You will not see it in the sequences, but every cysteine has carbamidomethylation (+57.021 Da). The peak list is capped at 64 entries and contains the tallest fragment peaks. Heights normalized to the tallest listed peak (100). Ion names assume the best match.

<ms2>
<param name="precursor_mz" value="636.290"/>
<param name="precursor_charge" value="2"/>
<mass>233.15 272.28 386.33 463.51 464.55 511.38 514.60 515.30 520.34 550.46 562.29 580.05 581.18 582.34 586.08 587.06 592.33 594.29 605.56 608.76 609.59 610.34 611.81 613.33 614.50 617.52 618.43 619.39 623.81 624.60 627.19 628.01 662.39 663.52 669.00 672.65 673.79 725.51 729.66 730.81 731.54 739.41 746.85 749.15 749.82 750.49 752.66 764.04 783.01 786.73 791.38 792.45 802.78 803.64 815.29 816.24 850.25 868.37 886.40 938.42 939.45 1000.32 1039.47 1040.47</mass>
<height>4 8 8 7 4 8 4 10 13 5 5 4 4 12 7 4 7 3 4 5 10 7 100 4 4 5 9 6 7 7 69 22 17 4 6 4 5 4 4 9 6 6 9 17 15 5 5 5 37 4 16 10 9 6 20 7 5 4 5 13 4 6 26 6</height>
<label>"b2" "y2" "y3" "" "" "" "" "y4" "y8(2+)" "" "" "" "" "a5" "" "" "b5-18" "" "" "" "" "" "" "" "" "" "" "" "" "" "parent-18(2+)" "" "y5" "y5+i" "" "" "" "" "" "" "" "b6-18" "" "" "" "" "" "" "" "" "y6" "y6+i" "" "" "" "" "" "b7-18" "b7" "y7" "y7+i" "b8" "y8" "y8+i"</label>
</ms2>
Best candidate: TMTFEFENPR (confidence 99%)
Modified residues: none
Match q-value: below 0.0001
Observed mass: 1270.565 Da
Residues the ladder does not order: T1-M2, P9-R10

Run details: Sample from Magallana gigas. The sample: material: gill mitochondria; extract: phosphoprotein-enriched mitochondrial proteins. Digestion protease: trypsin. Fragment masses are of low resolution, good to about 0.5 m/z.